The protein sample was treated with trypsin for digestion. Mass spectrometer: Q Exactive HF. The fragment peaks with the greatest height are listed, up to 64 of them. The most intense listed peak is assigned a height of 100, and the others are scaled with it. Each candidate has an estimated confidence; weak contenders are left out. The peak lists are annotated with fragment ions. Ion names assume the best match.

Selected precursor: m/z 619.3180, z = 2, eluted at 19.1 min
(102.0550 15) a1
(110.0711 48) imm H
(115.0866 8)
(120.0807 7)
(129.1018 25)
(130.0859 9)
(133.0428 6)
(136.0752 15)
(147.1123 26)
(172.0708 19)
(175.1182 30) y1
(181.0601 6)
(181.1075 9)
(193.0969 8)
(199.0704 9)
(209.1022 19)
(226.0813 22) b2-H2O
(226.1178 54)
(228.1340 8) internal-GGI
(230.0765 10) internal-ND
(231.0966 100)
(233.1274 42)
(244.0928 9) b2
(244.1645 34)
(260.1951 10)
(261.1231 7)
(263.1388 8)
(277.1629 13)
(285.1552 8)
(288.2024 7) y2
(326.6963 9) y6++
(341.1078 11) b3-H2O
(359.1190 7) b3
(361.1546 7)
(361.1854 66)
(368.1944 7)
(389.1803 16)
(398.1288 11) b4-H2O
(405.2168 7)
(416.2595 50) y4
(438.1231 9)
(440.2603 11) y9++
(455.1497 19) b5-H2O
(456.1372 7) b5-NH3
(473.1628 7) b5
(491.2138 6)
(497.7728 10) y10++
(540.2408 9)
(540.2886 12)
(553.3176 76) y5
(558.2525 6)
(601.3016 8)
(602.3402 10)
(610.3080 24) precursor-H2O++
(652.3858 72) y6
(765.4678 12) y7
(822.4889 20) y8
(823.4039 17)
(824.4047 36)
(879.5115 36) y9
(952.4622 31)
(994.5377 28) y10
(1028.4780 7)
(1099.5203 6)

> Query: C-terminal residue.
That is arginine (R).

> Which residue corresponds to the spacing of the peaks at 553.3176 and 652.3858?
Here the gap is 99.0682, a match for valine (V) with its residue mass of 99.0684.

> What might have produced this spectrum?
ENDGGIVHGAIR
Assignment confidence: very high, 99%

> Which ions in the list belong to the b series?
b2, b3 and b5.

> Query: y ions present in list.
y1, y2, y4, y5, y6, y7, y8, y9 and y10.

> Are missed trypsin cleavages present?
It has none.

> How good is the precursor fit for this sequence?
From the calculated m/z, 619.3178, an error of +0.3 ppm follows.